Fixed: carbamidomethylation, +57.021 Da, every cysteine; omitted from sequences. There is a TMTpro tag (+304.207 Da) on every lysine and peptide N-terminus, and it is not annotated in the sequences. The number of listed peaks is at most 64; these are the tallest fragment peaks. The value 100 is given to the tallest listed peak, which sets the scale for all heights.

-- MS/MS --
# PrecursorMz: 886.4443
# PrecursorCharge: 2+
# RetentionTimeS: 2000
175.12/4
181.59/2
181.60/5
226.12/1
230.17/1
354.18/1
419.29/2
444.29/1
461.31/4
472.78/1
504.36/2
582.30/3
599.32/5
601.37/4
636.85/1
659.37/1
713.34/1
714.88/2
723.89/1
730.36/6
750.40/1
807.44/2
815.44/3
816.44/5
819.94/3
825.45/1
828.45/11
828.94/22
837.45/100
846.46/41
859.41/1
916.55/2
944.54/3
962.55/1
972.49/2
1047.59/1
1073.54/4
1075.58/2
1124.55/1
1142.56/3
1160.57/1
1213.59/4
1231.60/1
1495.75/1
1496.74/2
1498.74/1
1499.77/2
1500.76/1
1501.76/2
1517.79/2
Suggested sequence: RAS[+79.9663]TIEMPQQAR 0.98
Modified residues: phosphorylation on S3 | Formula: C64[13C]7H124N21[15N]2O25PS | Theoretical neutral mass: 1770.8773 Da | Precursor error: -1.8 ppm | Share of listed intensity explained: 56% | Cleavages seen: 7 of 11 | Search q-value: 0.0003
Fragment annotation:
- parent-98^2+, 837.45
- y6, 730.36
- y5, 599.32
- b1, 461.31
- b3-98, 601.37
- y1, 175.12
- y11-98, 1213.59
- y9, 1073.54
- b6-98, 944.54
- y10-98, 1142.56
- y5-17, 582.30
- b7-98, 1075.58
- b10-98^2+, 714.88
- y8, 972.49
- a2, 504.36
- PQQ internal, 354.18
- y7, 859.41
- b11-98^2+, 750.40
- b6-98^2+, 472.78
- y6-17, 713.34
- PQ internal, 226.12

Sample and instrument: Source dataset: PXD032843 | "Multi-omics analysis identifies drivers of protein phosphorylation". Sample from Mus musculus. Sample conditions: strain: Collaborative Cross strains (mixed in multiplex); material: heart; treatment: fasted 6 hours; extract: Fe-NTA phosphopeptide enrichment; multiplexed samples: male and female mice of 58 Collaborative Cross strains plus pooled reference. The protease here was trypsin. Precursor fragmentation: HCD.